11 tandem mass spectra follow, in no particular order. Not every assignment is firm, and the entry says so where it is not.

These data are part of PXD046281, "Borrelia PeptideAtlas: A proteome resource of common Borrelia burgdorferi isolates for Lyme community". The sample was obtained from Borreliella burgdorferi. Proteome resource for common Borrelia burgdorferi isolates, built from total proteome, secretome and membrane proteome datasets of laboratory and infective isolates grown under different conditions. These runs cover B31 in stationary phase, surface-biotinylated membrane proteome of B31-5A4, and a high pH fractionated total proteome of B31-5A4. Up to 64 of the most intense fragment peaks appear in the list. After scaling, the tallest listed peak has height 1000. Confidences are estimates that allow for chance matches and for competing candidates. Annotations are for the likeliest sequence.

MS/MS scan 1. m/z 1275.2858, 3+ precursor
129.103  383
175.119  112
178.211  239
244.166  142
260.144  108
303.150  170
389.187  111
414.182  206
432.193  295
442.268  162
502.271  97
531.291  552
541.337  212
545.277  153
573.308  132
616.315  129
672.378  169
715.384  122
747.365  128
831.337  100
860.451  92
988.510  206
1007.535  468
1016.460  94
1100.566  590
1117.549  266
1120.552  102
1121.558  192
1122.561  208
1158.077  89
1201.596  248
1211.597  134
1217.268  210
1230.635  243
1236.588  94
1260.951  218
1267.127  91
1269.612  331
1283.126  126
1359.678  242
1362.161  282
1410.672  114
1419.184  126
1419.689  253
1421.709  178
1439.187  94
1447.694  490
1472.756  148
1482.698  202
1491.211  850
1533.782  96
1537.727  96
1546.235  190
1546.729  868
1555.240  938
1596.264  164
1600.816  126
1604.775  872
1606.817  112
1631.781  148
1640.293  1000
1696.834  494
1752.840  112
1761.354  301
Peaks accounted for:
- 175.119: y1 +R
- 531.291: y4 +EIN
- 747.365: y6 +TD
- 860.451: y7 +L
- 988.510: y8 +Q
- 1117.549: y9 +E
- 1230.635: y10 +I
- 1359.678: y11 +E
- 1472.756: y12 +I
- 1600.816: y13 +Q
- 1007.535: y17++
- 1158.077: y20++ +DAD
- 1201.596: y21++ +S
- 1283.126: y22++ +Y
- 1362.161: y24++ +GT
- 1419.184: y25++ +N
- 1447.694: y26++ +G
- 1491.211: y27++ +S
- 1555.240: y28++ +Q
- 1604.775: y29++ +V
- 1640.293: y30++ +A
- 1696.834: y31++ +L
- 1761.354: y32++ +E
- 1217.268: y33+++ +K
- 1410.672: y25-NH3++
- 1439.187: y26-NH3++
- 1482.698: y27-NH3++
- 1546.235: y28-H2O++
- 1546.729: y28-NH3++
- 1596.264: y29-NH3++
- 1631.781: y30-NH3++
- 1752.840: y32-NH3++
- 442.268: int(KELA)
- 1419.689: y25++ M+1
Match: (+42.01)-MKELAVQSGNGTYSDADRGSIQIEIEQLTDEINR as its M+1 isotope [0.98]
Matched intensity: 67%
Precursor neutral mass: 3822.836 Da (M+1 peak)

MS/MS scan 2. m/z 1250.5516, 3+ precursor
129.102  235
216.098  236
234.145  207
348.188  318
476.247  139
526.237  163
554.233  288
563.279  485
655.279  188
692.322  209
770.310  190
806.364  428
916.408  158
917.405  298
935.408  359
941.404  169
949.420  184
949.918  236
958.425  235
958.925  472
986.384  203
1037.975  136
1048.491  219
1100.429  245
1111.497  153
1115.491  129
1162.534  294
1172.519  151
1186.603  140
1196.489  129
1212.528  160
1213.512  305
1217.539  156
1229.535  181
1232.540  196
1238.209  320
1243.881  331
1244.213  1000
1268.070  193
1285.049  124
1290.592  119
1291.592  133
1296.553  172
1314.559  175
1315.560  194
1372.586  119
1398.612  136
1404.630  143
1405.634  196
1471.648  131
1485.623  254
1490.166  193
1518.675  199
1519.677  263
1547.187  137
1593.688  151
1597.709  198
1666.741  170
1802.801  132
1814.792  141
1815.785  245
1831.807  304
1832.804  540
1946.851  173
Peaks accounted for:
- 234.145: y2 +SK
- 348.188: y3 +N
- 476.247: y4 +Q
- 563.279: y5 +S
- 692.322: y6 +E
- 806.364: y7 +N
- 935.408: y8 +E
- 1048.491: y9 +L
- 1162.534: y10 +N
- 1290.592: y11 +Q
- 1404.630: y12 +N
- 1518.675: y13 +N
- 1831.807: y16 +PSE
- 916.408: y16++
- 1946.851: y17 +N(+0.98)
- 1037.975: y18++ +K
- 1217.539: y22++
- 1268.070: y23++ +T
- 1547.187: y28++
- 1597.709: y29++ +T
- 216.098: b2 +NT
- 554.233: b5 +SNH
- 655.279: b6 +T
- 770.310: b7 +N(+0.98)
- 986.384: b9 +SE
- 1100.429: b10 +N
- 1213.512: b11 +L
- 1314.559: b12 +T
- 1485.623: b14 +GN
- 958.925: b18++
- 1115.491: b21++ +PSE
- 1229.535: b23++ +NN
- 1471.648: b27++
- 129.102: y1-H2O
- 917.405: y8-H2O
- 1814.792: y16-NH3
- 1196.489: b11-NH3
- 1296.553: b12-H2O
- 949.918: b18-H2O++
- 1285.049: b24-NH3++
- 1398.612: b26-NH3++
- 526.237: a5
- 1243.881: p-H2O+++
- 1244.213: p-NH3+++
- 1291.592: y11 M+1
- 1315.560: b12 M+1
- 1405.634: y12 M+1
- 1519.677: y13 M+1
- 1815.785: y16-NH3 M+1
- 1832.804: y16 M+1
Match: NTSNHTN(+0.98)SENLTGNSTKN(+0.98)PSENNQNLENESQNSK as its M+2 isotope [0.75]; NTSNHTN(+0.98)SENLTGNSTKNPSEN(+0.98)NQNLENESQNSK as its M+2 isotope [0.10]; NTSNHTN(+0.98)SENLTGNSTKNPSENN(+0.98)QNLENESQNSK as its M+2 isotope [0.05]
Localization is not certain.
Precursor neutral mass: 3748.633 Da (M+2 peak)

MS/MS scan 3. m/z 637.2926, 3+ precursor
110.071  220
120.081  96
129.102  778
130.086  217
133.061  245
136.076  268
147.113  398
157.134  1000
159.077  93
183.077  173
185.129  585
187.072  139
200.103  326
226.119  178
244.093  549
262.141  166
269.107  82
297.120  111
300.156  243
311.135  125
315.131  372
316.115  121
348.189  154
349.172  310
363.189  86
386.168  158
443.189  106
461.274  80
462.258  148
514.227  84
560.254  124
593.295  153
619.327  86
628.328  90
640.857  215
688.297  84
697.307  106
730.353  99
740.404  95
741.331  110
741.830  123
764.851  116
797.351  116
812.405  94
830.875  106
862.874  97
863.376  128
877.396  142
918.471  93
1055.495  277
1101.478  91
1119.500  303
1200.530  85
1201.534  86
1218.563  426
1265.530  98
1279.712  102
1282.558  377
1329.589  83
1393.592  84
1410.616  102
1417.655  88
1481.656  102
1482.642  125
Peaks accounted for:
- 147.113: y1 +K
- 262.141: y2 +N(+0.98)
- 349.172: y3 +S
- 462.258: y4 +L
- 593.295: y5 +M
- 730.353: y6 +H
- 877.396: y7 +M(+15.99)
- 1119.500: y9 +NQ
- 560.254: y9++
- 1282.558: y10 +Y
- 1410.616: y11 +Q
- 1481.656: y12 +A
- 741.331: y12++
- 862.874: y14++ +DQ
- 185.129: b2 +IA
- 300.156: b3 +D
- 129.102: y1-H2O
- 130.086: y1-NH3
- 1055.495: y9-CH4SO
- 1101.478: y9-H2O
- 1218.563: y10-CH4SO
- 1265.530: y10-NH3
- 1393.592: y11-NH3
- 697.307: y11-NH3++
- 1417.655: y12-CH4SO
- 830.875: y14-CH4SO++
- 157.134: a2
- 159.077: int(AD-CO)
- 187.072: int(AD)
- 200.103: int(QA)
- 244.093: int(DQ)
- 269.107: int(HM)
- 315.131: int(ADQ)
- 386.168: int(ADQA)
- 443.189: int(DQAQ)
- 110.071: imm. H
- 136.076: imm. Y
- 741.830: y12++ M+1
- 863.376: y14++ M+1
- 1482.642: y12 M+1
Match: IADQAQYNQM(+15.99)HMLSN(+0.98)K as its M+1 isotope [0.99]
Matched intensity: 77%
Precursor neutral mass: 1908.856 Da (M+1 peak)

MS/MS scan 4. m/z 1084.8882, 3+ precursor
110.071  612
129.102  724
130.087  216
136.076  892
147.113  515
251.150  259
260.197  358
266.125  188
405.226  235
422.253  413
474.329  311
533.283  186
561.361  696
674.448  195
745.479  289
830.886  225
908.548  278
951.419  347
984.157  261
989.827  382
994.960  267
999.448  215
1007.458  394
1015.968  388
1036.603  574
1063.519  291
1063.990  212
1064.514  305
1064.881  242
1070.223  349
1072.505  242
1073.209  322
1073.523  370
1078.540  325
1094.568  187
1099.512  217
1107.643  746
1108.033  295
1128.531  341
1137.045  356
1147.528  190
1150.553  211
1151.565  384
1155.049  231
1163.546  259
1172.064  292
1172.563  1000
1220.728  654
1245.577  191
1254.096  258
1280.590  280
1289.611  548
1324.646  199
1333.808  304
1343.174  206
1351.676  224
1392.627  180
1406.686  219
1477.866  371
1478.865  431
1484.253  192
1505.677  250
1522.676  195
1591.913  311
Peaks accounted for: -
Match: none found
Precursor neutral mass: 3251.643 Da

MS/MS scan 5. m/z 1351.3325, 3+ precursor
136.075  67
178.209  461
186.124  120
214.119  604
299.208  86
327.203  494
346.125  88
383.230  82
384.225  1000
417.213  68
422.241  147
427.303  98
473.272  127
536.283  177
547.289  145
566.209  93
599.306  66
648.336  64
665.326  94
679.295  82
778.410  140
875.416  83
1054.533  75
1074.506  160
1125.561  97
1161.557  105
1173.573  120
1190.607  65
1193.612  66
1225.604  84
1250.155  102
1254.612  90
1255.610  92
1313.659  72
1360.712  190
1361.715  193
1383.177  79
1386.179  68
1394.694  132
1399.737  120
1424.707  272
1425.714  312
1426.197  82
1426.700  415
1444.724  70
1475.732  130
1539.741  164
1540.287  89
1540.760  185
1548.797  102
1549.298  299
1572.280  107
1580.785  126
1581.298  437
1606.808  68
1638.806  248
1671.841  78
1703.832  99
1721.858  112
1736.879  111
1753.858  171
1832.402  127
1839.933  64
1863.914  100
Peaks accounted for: -
Match: none found
Precursor neutral mass: 4050.976 Da

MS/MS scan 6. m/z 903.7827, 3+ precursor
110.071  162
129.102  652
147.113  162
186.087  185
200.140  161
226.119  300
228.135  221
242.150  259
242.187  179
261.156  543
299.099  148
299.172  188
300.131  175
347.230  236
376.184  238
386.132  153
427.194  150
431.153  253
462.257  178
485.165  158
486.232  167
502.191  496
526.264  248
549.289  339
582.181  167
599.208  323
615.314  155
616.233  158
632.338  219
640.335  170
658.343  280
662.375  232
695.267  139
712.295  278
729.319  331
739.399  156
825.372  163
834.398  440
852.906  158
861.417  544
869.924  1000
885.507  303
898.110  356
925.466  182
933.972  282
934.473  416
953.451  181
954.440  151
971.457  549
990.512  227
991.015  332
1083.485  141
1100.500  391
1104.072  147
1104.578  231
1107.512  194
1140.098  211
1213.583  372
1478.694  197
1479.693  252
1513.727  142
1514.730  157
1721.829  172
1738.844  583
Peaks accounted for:
- 147.113: y1 +K
- 261.156: y2 +N
- 376.184: y3 +D
- 632.338: y5 +QK
- 834.398: y7 +SD
- 971.457: y8 +H
- 486.232: y8++
- 1100.500: y9 +E
- 1213.583: y10 +L
- 1513.727: y13 +SNV
- 1738.844: y15 +PQ
- 869.924: y15++
- 933.972: y16++ +K
- 990.512: y17++ +L
- 1104.072: y19++ +NI
- 431.153: b4
- 502.191: b5 +A
- 616.233: b6 +N
- 729.319: b7 +I
- 129.102: y1-H2O
- 615.314: y5-NH3
- 861.417: y15-NH3++
- 925.466: y16-NH3++
- 299.099: b3-H2O
- 485.165: b5-NH3
- 599.208: b6-NH3
- 712.295: b7-NH3
- 825.372: b8-NH3
- 186.087: int(NA)
- 200.140: int(NI-CO)
- 226.119: int(PQ)
- 228.135: int(NI)
- 242.187: int(LK)
- 299.172: int(ANI)
- 300.131: int(NNA)
- 427.194: int(PQSN)
- 526.264: int(PQSNV)
- 110.071: imm. H
- 934.473: y16++ M+1
- 991.015: y17++ M+1
- 1104.578: y19++ M+1
- 1514.730: y13 M+1
Match: DSNNANILKPQSNVLEHSDQKDNK as its M+1 isotope [0.90]
Matched intensity: 73%
Precursor neutral mass: 2708.326 Da (M+1 peak)

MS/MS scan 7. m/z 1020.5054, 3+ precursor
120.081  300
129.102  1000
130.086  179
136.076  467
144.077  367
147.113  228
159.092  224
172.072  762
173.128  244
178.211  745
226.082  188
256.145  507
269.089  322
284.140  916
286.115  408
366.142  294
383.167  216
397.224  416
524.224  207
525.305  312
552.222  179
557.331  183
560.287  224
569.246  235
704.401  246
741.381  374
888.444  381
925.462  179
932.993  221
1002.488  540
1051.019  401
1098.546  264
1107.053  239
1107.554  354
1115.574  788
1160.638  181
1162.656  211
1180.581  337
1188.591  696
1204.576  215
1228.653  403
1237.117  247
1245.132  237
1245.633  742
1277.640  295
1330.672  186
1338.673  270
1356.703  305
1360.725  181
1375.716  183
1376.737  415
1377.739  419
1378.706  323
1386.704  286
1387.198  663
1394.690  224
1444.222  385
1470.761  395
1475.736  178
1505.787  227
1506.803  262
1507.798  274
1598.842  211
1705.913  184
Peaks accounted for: -
Match: unassigned
Precursor neutral mass: 3058.494 Da

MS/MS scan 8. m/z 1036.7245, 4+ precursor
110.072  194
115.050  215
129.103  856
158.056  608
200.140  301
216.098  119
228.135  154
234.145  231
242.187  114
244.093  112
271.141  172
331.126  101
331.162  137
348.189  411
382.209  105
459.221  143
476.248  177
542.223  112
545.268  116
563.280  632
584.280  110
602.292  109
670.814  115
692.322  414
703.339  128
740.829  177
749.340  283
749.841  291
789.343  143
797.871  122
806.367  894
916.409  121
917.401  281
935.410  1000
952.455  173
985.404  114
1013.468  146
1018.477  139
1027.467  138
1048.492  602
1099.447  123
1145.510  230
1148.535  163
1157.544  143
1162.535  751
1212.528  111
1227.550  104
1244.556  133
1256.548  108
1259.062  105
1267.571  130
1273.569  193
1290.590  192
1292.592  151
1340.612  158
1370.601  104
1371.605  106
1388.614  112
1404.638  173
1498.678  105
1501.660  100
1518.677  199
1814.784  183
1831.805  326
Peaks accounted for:
- 234.145: y2 +SK
- 348.189: y3 +N
- 476.248: y4 +Q
- 563.280: y5 +S
- 692.322: y6 +E
- 806.367: y7 +N
- 935.410: y8 +E
- 1048.492: y9 +L
- 1162.535: y10 +N
- 1290.590: y11 +Q
- 1404.638: y12 +N
- 1518.677: y13 +N
- 1831.805: y16 +PSE
- 916.409: y16++
- 1267.571: y23++
- 952.455: b8
- 584.280: b10++ +TN
- 749.340: b13++ +SEN
- 129.103: y1-H2O
- 331.162: y3-NH3
- 459.221: y4-NH3
- 545.268: y5-H2O
- 789.343: y7-NH3
- 917.401: y8-H2O
- 1145.510: y10-NH3
- 1273.569: y11-NH3
- 1501.660: y13-NH3
- 1814.784: y16-NH3
- 1259.062: y23-NH3++
- 1027.467: b19-NH3++
- 200.140: int(NL-CO)
- 216.098: int(TN)
- 228.135: int(NL)
- 242.187: int(LK)
- 244.093: int(EN)
- 331.126: int(NSE)
- 542.223: int(PSENN)
- 110.072: imm. H
- 749.841: b13++ M+1
Match: (+42.01)-NLKN(+0.98)TSNHTNSENLTGNSTKNPSENNQNLENESQNSK [0.35]; (+42.01)-NLKNTSN(+0.98)HTNSENLTGNSTKNPSENNQNLENESQNSK [0.35]; (+42.01)-N(+0.98)LKNTSNHTNSENLTGNSTKNPSENNQNLENESQNSK [0.20]; (+42.01)-NLKNTSNHTN(+0.98)SENLTGNSTKNPSENNQNLENESQNSK [0.05]
Localization is not certain.
Precursor neutral mass: 4142.869 Da

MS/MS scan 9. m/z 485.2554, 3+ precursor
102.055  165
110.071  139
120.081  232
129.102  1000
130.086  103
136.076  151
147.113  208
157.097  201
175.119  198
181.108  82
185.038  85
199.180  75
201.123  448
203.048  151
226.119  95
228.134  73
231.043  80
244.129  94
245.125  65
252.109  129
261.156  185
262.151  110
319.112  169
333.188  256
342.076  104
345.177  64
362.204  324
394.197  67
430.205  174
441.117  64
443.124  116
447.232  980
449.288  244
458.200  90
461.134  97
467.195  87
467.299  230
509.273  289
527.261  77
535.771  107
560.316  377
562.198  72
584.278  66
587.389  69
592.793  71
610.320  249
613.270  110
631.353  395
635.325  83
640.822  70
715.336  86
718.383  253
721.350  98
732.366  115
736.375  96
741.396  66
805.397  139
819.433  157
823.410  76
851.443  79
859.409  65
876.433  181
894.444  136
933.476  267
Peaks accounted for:
- 175.119: y1 +R
- 262.151: y2 +S
- 333.188: y3 +A
- 447.232: y4 +N
- 560.316: y5 +I
- 631.353: y6 +A
- 718.383: y7 +S
- 819.433: y8 +T
- 933.476: y9 +N
- 535.771: y10++ +H
- 245.125: y2-NH3
- 430.205: y4-NH3
- 527.261: y10-NH3++
- 584.278: y11-H2O++
- 640.822: y12-H2O++
- 228.134: int(IN)
- 252.109: int(HN)
- 110.071: imm. H
Match: (+42.01)-IIN(+0.98)HNTSAINASR [0.70]; (+42.01)-IINHNTSAINASR as its M+1 isotope [0.15]; another sequence or form [0.15]
The 1 Da shift has two readings: isotope or deamidation.
Precursor neutral mass: 1452.744 Da

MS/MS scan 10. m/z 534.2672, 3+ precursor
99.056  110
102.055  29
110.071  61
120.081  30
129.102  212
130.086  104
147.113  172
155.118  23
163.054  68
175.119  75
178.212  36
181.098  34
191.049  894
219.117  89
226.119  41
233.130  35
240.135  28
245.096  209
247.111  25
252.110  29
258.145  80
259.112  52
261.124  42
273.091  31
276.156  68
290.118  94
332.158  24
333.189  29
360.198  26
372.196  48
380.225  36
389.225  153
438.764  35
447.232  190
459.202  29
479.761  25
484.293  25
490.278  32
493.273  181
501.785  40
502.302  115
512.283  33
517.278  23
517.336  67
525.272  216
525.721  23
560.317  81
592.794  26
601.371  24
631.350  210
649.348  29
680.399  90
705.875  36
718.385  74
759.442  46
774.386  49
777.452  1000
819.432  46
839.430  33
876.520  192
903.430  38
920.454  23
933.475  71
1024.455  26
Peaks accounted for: -
Match: no reliable match
Precursor neutral mass: 1599.780 Da

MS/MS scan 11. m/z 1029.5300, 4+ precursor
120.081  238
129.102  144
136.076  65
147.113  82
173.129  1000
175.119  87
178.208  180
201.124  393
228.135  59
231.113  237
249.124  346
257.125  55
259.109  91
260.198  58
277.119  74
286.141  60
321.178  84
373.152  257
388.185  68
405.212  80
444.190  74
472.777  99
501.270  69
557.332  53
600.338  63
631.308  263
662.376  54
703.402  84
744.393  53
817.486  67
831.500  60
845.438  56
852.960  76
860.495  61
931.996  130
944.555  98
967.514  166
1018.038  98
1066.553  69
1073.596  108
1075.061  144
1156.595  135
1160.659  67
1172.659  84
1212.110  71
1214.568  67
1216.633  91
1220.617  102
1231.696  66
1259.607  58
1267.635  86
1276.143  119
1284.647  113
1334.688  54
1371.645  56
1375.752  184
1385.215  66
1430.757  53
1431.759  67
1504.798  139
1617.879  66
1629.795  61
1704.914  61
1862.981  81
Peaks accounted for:
- 147.113: y1 +K
- 260.198: y2 +L
- 703.402: y6
- 831.500: y7 +K
- 1160.659: y10 +SEI
- 1231.696: y11 +A
- 1375.752: y13 +GS
- 1504.798: y14 +E
- 1617.879: y15 +L
- 1704.914: y16 +S
- 852.960: y16++
- 1862.981: y18 +GT
- 931.996: y18++
- 967.514: y19++ +A
- 1018.038: y20++ +T
- 1075.061: y21++ +N
- 1156.595: y22++ +Y
- 1220.617: y23++ +Q
- 1284.647: y24++ +Q
- 129.102: y1-H2O
- 744.393: y14-NH3++
- 1066.553: y21-NH3++
- 1212.110: y23-NH3++
- 1276.143: y24-NH3++
- 1430.757: b13-NH3
- 120.081: imm. F
- 136.076: imm. Y
- 1431.759: b13-NH3 M+1
Match: (+42.01)-TKDLVFLTDGTITVQQYNTAGTSLEGSASEIKNLSELK as its M+1 isotope [0.60]; (+42.01)-TKDLVFLTDGTITVQ(+0.98)QYNTAGTSLEGSASEIKNLSELK [0.30]; (+42.01)-TKDLVFLTDGTITVQQ(+0.98)YNTAGTSLEGSASEIKNLSELK [0.10]
The 1 Da shift has two readings: isotope or deamidation.
Precursor neutral mass: 4114.091 Da (M+1 peak)